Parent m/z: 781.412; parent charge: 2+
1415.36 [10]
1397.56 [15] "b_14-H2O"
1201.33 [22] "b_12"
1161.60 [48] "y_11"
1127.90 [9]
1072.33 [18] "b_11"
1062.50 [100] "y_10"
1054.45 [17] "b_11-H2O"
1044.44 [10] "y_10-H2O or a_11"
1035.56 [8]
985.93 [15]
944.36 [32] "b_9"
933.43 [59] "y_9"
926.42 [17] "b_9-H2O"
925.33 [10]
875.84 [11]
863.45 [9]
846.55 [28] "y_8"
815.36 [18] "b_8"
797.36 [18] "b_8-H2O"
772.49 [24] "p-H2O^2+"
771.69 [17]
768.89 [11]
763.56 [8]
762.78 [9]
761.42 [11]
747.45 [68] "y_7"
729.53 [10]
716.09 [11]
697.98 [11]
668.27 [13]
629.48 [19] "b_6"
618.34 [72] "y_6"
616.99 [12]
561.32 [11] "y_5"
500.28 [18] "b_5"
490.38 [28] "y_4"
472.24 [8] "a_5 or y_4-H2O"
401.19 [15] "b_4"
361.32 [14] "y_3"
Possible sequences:
1. VGMLVESVEGAETIK [confident, 99%]
Chemical formula: C67H116N16O24S | Theoretical neutral mass: 1560.8069 Da | Intensity explained: 79% | Bonds covered: 9 of 14 | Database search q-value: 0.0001 | Precursor neutral mass: 1560.809 Da

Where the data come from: The study's record names Bathymodiolus thermophilus and Bathymodiolus azoricus. Conditions of this sample: material: gill tissue. The sample was digested using trypsin. MS2 resolution: low (0.5 m/z tolerance).